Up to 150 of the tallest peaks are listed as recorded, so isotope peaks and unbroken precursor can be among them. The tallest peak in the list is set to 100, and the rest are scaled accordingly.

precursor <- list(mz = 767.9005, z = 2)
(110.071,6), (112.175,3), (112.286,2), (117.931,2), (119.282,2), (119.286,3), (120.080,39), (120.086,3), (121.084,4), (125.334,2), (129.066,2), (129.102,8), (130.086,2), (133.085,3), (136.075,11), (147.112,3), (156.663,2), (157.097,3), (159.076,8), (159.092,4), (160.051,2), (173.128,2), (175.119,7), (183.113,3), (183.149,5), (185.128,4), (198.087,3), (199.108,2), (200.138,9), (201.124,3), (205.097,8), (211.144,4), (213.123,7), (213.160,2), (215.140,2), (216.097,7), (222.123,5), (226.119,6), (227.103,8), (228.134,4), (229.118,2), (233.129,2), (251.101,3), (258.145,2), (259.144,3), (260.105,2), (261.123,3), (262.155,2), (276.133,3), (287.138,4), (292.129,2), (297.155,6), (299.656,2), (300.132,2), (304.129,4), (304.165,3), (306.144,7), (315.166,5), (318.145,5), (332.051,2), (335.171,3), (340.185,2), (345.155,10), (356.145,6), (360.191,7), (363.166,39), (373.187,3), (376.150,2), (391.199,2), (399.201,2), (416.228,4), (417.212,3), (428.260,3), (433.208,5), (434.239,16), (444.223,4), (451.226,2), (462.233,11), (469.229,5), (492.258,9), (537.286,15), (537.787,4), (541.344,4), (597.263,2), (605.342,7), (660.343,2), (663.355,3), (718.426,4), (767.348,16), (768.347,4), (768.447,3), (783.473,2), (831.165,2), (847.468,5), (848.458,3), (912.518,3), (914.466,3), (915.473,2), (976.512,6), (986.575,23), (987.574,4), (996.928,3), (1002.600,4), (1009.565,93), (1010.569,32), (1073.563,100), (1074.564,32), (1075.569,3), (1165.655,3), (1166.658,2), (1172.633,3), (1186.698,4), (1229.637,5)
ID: SAFGVPEEIIGLM[Oxidation]R
Confidence: high, 99%
Alternative assignments: none
Modified residues: oxidation on M13 | Error: +0.2 ppm | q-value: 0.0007 | Precursor neutral mass: 1533.786 Da | Order not shown by the fragments: S1-A2, G11-M13
Annotated peaks: immonium F = 120.080 | immonium F isotope = 121.084 | b2 = 159.076 | y1 = 175.119 | int AFG = 276.133 | int FGV = 304.165 | b3 = 306.144 | int GLM[Oxidation] = 318.145 | a4 = 335.171 | b4-H2O = 345.155 | int PEE = 356.145 | b4 = 363.166 | y4-CH4SO = 428.260 | a5 = 434.239 | b5-H2O = 444.223 | b5 = 462.233 | int PEEI = 469.229 | y4 = 492.258 | y9++ = 537.286 | y9++ isotope = 537.787 | y5-CH4SO = 541.344 | y5 = 605.342 | y6 = 718.426 | y7-CH4SO = 783.473 | y7 = 847.468 | y8-CH4SO = 912.518 | y8 = 976.512 | y9-CH4SO = 1009.565 | y9-CH4SO isotope = 1010.569 | y9 = 1073.563 | y9 isotope = 1074.564 | y9 2nd isotope = 1075.569 | y11-CH4SO = 1165.655 | y11-CH4SO isotope = 1166.658 | y10 = 1172.633

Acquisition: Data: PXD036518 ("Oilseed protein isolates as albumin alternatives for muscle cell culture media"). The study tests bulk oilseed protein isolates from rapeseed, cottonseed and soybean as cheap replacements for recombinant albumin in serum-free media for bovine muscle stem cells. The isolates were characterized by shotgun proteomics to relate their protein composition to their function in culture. Recorded for this sample: organism: Brassica napus; material: rapeseed protein isolate; extract: alkaline extraction, acid precipitation, soluble at pH 7.2, ultrafiltration 3 kDa. Digestion of the proteins employed trypsin. Measured on Orbitrap Exploris 480 (HCD).